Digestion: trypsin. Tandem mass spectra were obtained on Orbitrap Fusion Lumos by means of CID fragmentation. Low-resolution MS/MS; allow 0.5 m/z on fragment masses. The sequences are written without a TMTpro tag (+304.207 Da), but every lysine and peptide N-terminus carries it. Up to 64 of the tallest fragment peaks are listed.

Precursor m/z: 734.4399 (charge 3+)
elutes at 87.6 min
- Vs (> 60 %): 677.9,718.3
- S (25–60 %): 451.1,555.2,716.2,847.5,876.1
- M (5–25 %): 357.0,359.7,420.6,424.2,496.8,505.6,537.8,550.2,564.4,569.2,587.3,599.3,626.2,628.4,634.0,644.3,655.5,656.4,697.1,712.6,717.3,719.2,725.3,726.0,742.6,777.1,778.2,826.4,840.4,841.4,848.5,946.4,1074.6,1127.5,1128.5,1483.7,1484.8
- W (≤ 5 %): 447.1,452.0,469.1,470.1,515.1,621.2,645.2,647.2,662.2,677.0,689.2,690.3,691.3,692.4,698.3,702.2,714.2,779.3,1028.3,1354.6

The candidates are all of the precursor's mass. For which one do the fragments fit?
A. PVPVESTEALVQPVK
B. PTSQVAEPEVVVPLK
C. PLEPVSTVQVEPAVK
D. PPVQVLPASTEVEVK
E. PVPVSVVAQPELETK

PLEPVSTVQVEPAVK, listed as C. b and y ion matches: 6 for A, 6 for B, 19 for C, 5 for D and 2 for E.

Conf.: confident, 99%
Identified fragments:
m/z 359.7: y4++
m/z 424.2: y5++
m/z 451.1: y1
m/z 452.0: y1 isotope
m/z 505.6: b7-H2O++
m/z 537.8: y7++
m/z 550.2: y2
m/z 555.2: b8-H2O++
m/z 564.4: b8++
m/z 587.3: y8++
m/z 621.2: y3
m/z 626.2: b3-H2O
m/z 628.4: b9++
m/z 644.3: b3
m/z 645.2: b3 isotope
m/z 677.9: b10++
m/z 718.3: y4
m/z 719.2: y4 isotope
m/z 826.4: b13++
m/z 840.4: b5
m/z 841.4: b5 isotope
m/z 847.5: y5
m/z 848.5: y5 isotope
m/z 876.1: b14++
m/z 946.4: y6
m/z 1028.3: b7
m/z 1074.6: y7
m/z 1127.5: b8
m/z 1128.5: b8 isotope
m/z 1354.6: b10
m/z 1483.7: b11
m/z 1484.8: b11 isotope